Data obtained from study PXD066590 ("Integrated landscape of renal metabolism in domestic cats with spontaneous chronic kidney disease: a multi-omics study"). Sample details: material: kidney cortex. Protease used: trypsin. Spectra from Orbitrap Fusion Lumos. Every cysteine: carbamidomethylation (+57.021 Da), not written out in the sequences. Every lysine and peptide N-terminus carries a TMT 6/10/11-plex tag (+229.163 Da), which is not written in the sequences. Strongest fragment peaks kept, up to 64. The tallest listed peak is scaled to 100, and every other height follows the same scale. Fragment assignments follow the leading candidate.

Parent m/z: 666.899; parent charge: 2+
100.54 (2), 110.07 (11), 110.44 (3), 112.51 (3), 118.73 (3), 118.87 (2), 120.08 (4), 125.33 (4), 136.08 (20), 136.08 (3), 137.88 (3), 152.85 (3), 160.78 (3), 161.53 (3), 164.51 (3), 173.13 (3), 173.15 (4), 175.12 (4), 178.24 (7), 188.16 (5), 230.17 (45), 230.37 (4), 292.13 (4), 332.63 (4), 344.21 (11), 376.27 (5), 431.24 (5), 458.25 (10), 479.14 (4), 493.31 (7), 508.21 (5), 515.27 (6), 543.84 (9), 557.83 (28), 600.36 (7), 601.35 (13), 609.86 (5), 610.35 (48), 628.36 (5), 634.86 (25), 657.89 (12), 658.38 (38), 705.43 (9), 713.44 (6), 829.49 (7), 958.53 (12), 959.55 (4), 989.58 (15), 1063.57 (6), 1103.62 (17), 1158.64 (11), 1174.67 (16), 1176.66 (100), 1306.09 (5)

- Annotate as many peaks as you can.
  610.35 -> b4-H2O; 230.17 -> tag ion; 658.38 -> parent-NH3²⁺; 557.83 -> b6²⁺; 989.58 -> y7; 601.35 -> b7²⁺; 657.89 -> parent-H2O²⁺; 344.21 -> b1; 458.25 -> b2; 705.43 -> y4; 493.31 -> b5²⁺; 600.36 -> a4; 515.27 -> b3; 628.36 -> b4

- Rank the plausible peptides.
  NNGLKESL, probability 99%